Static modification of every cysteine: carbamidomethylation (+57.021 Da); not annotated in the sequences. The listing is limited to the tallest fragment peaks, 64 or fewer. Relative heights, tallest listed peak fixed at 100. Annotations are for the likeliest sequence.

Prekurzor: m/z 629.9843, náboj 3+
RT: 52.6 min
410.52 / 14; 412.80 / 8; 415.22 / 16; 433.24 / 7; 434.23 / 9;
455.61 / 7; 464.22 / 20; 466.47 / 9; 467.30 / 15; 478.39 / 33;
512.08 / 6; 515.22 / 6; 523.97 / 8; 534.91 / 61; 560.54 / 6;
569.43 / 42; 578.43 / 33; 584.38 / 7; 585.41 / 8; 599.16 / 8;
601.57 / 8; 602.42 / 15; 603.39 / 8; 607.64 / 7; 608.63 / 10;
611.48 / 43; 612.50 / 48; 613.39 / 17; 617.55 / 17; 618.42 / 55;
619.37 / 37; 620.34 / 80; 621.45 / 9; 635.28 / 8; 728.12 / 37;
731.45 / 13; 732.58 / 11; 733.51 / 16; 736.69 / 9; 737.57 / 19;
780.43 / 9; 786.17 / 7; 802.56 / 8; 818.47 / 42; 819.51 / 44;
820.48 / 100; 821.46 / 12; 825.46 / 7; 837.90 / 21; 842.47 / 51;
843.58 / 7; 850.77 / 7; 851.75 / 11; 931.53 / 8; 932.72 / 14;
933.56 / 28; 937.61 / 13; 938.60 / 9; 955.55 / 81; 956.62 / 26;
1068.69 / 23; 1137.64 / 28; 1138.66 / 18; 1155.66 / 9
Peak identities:
412.80	b8-H2O^2
415.22	b4
434.23	y4
467.30	y8^2
478.39	b9^2
523.97	y9^2
534.91	b10^2
569.43	b11-H2O^2
578.43	b11^2
620.34	y5
621.45	y5 isotope
728.12	b13^2
733.51	y6
737.57	y13^2
802.56	y7-H2O
820.48	y7
821.46	y7 isotope
825.46	b8-NH3
842.47	b8
843.58	b8 isotope
851.75	y15^2
933.56	y8
955.55	b9
956.62	b9 isotope
1068.69	b10
1137.64	b11-H2O
1138.66	b11-H2O isotope
1155.66	b11
Ranked matches:
#1 VSIDPESNIISIWN(+0.98)N(+0.98)GK | 95%
Mods: deamidation on N14 and deamidation on N15
Monoisotopic mass: 1886.9262 Da
Mass error: +2.6 ppm
Protein: DNA topoisomerase 2-beta (TOP2B, Q02880)
Residues: 128-144
Precursor neutral mass: 1886.931 Da
Residues whose order the peaks leave open: V1-S2, I3-D4, P5-N8, N14-K17

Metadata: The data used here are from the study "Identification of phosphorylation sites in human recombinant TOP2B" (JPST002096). Sampled organism(s): Homo sapiens. Experimental condition: strain: HEK293 (protein source); material: recombinant deubiquitinated TOP2B protein, gel band; treatment: ERK2 kinase; method: nano C18 LC-MS/MS, LTQ-Orbitrap Velos Pro, CID top-10. Proteins were subjected to digestion with trypsin. Ion dissociation was performed by CID. The fragment scans are low resolution (about ±0.5 m/z).